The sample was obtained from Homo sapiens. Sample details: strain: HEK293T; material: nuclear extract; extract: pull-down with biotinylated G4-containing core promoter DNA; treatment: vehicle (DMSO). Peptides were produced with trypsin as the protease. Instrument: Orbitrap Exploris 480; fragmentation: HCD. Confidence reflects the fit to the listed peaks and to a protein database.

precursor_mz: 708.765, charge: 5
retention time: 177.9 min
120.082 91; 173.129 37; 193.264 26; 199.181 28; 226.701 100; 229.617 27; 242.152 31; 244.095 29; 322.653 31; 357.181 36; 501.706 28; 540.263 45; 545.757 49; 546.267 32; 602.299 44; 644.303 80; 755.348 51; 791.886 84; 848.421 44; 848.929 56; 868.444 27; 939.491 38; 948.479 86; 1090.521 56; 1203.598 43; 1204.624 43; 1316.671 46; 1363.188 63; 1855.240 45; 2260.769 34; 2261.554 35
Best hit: FNVNRVDNMIIQSISLLDQLDKDINTFSMR, very likely
Modified residues: none
Elemental formula: C153H251N43O49S2
Calculated mass: 3538.7912 Da
Order taken from the database: F1-M9, Q12-I14, S15-L16, D18-D23, N25-T26, F27-R30
Peak annotations: 120.082 -> imm(F), 948.479 -> y16(2+), 791.886 -> y13(2+), 1090.521 -> b9, 848.929 -> y14(2+) iso1, 755.348 -> y6, 545.757 -> b9(2+), 1316.671 -> b11, 540.263 -> y4, 602.299 -> b10(2+), 848.421 -> y14(2+), 1203.598 -> b10, 939.491 -> y16-H2O(2+), 242.152 -> int IQ, 868.444 -> y7